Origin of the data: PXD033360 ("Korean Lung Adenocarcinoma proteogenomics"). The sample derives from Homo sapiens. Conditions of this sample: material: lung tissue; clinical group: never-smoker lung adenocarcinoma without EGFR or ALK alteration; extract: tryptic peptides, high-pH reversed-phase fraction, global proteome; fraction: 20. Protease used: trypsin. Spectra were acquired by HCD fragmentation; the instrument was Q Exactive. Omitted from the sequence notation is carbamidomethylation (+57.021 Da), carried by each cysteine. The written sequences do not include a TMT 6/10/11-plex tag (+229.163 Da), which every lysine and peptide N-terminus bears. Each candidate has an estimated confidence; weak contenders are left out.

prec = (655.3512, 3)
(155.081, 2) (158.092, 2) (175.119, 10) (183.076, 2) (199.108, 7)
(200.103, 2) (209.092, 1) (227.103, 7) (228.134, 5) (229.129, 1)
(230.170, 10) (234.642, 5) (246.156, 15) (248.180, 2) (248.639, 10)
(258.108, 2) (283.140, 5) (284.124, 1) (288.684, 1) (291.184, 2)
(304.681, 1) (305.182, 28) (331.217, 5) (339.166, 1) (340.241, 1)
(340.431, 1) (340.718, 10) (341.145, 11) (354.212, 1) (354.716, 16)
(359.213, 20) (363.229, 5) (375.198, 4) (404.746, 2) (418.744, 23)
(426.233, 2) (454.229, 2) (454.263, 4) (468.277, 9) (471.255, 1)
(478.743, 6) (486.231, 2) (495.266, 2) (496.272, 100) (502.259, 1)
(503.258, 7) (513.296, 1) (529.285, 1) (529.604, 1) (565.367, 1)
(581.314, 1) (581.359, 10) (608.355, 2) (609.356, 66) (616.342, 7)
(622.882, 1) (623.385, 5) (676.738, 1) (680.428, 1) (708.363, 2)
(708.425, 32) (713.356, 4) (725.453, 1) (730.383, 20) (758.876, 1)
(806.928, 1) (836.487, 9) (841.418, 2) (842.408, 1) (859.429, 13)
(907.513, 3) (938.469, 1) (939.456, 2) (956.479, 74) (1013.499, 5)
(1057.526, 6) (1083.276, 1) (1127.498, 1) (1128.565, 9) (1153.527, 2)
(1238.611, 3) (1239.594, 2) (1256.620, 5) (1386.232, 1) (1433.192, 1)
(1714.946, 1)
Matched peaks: 175.119 [y1 +R] | 246.156 [y2 +A] | 375.198 [y3 +E] | 503.258 [y4 +Q] | 616.342 [y5 +L] | 730.383 [y6 +N] | 859.429 [y7 +E] | 956.479 [y8 +P] | 478.743 [y8²⁺] | 1057.526 [y9 +T] | 1128.565 [y10 +A] | 1256.620 [y11 +Q] | 359.213 [b1 +E] | 496.272 [b2 +H] | 248.639 [b2²⁺] | 609.356 [b3 +L] | 305.182 [b3²⁺] | 708.425 [b4 +V] | 354.716 [b4²⁺] | 836.487 [b5 +Q] | 418.744 [b5²⁺] | 907.513 [b6 +A] | 454.263 [b6²⁺] | 158.092 [y1-NH3] | 229.129 [y2-NH3] | 486.231 [y4-NH3] | 713.356 [y6-NH3] | 841.418 [y7-H2O] | 842.408 [y7-NH3] | 938.469 [y8-H2O] | 939.456 [y8-NH3] | 1238.611 [y11-H2O] | 1239.594 [y11-NH3] | 331.217 [a1] | 468.277 [a2] | 581.359 [a3] | 680.428 [a4] | 199.108 [TP internal] | 200.103 [QA internal] | 209.092 [PE-H2O internal] | 227.103 [PE internal] | 228.134 [VQ internal] | 258.108 [QE internal] | 341.145 [PEN internal] | 454.229 [PENL internal] | 230.170 [whole tag]
Sequence: EHLVQATPENLQEAR
Reliability: high
Not ruled out: none
Mods: only the fixed ones
Elemental formula: C81[13C]4H139N24[15N]O28
Matched intensity: 87%
Protein: Inter-alpha-trypsin inhibitor heavy chain H3 (ITIH3, Q06033)
Precursor neutral mass: 1963.032 Da